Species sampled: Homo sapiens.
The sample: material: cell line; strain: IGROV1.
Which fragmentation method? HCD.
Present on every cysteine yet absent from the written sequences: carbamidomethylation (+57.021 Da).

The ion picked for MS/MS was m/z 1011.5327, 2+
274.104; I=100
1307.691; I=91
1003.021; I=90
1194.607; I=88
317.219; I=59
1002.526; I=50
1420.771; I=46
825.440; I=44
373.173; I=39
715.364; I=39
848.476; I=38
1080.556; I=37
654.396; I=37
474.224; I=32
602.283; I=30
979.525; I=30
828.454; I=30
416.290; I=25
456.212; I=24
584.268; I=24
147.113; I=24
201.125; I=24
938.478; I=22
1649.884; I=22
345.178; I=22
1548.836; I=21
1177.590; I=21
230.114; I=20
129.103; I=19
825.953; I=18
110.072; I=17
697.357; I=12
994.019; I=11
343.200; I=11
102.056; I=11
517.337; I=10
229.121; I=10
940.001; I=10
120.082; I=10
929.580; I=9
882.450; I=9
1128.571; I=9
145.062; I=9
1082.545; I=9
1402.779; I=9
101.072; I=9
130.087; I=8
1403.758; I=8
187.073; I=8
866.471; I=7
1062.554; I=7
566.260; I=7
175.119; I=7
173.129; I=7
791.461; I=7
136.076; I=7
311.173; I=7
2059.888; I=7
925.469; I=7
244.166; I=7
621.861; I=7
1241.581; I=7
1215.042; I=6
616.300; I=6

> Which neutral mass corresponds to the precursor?
2021.051 Da, i.e. (m/z − 1.00728) × 2.

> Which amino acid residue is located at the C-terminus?
Lysine, symbol K.

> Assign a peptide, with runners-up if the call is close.
SGEVTQLLNTMGHHTVGLK (confidence 99%)

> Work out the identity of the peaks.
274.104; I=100 b(3)
1307.691; I=91 y(12)
1003.021; I=90 precursor-NH3++
1194.607; I=88 y(11)
317.219; I=59 y(3)
1002.526; I=50 precursor-H2O++
1420.771; I=46 y(13)
825.440; I=44 y(15)++
373.173; I=39 b(4)
715.364; I=39 b(7)
848.476; I=38 y(8)
1080.556; I=37 y(10)
654.396; I=37 y(6)
474.224; I=32 b(5)
602.283; I=30 b(6)
979.525; I=30 y(9)
828.454; I=30 b(8)
416.290; I=25 y(4)
456.212; I=24 b(5)-H2O
584.268; I=24 b(6)-H2O
147.113; I=24 y(1)
201.125; I=24 internal-VT
938.478; I=22 b(18)++
1649.884; I=22 y(15)
345.178; I=22 a(4)
1548.836; I=21 y(14)
1177.590; I=21 y(11)-NH3
230.114; I=20 internal-TQ
129.103; I=19 y(1)-H2O
825.953; I=18 ?
110.072; I=17 immonium H
697.357; I=12 b(7)-H2O
994.019; I=11 ?
343.200; I=11 internal-TQL
102.056; I=11 immonium E
517.337; I=10 y(5)
229.121; I=10 internal-EV
940.001; I=10 ?
120.082; I=10 ?
929.580; I=9 ?
882.450; I=9 ?
1128.571; I=9 ?
145.062; I=9 b(2)
1082.545; I=9 ?
1402.779; I=9 y(13)-H2O
101.072; I=9 immonium Q
130.087; I=8 y(1)-NH3
1403.758; I=8 y(13)-NH3
187.073; I=8 internal-GE
866.471; I=7 y(16)-NH3++
1062.554; I=7 y(10)-H2O
566.260; I=7 ?
175.119; I=7 ?
173.129; I=7 internal-VT-CO
791.461; I=7 y(7)
136.076; I=7 ?
311.173; I=7 ?
2059.888; I=7 ?
925.469; I=7 b(9)-NH3
244.166; I=7 ?
621.861; I=7 ?
1241.581; I=7 ?
1215.042; I=6 ?
616.300; I=6 ?

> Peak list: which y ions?
y1, y3, y4, y5, y6, y7, y8, y9, y10, y11, y12, y13, y14 and y15.